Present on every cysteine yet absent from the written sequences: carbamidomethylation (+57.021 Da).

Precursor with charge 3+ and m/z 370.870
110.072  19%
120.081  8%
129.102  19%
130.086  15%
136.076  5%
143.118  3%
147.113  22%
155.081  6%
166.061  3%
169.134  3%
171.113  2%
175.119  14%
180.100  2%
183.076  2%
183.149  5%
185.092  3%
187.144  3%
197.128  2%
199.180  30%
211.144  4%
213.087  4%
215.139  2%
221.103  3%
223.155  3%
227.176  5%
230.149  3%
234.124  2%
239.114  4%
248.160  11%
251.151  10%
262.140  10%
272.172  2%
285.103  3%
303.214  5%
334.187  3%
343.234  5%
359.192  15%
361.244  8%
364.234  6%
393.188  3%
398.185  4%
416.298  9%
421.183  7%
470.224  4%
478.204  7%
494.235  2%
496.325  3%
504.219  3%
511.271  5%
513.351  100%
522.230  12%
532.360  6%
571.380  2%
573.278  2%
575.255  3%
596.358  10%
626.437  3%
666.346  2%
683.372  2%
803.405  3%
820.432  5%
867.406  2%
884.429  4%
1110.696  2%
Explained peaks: 110.072 -> imm H, 129.102 -> y1-H2O, 130.086 -> y1-NH3, 147.113 -> y1, 180.100 -> y3^2, 199.180 -> a2, 227.176 -> b2, 262.140 -> y2, 359.192 -> y3, 364.234 -> b3, 398.185 -> internal LHM(+15.99), 470.224 -> y4-NH3, 511.271 -> b4, 683.372 -> y6-CH4SO, 820.432 -> y7-CH4SO, 867.406 -> y7-NH3, 884.429 -> y7
Proposed sequence: LLHM(+15.99)LQPDK
Confidence: 99%
Modifications: oxidation on M4
Chemical formula: C49H83N13O14S
Theoretical neutral mass: 1109.5903 Da
Bonds covered: 6 of 8
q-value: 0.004
Measured neutral mass: 1109.588 Da
Residues whose order the peaks leave open: L5-Q6

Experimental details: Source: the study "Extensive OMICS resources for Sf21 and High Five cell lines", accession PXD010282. The study covers Spodoptera frugiperda and Trichoplusia ni. Sample conditions: strain: Sf21; material: cells; extract: tryptic peptides, high pH reversed-phase prefractionated; method: MaxQuant Andromeda peak list, HCD FTMS. Proteins were proteolysed with trypsin. Charge deconvolution was applied to those fragments whose charge was readable.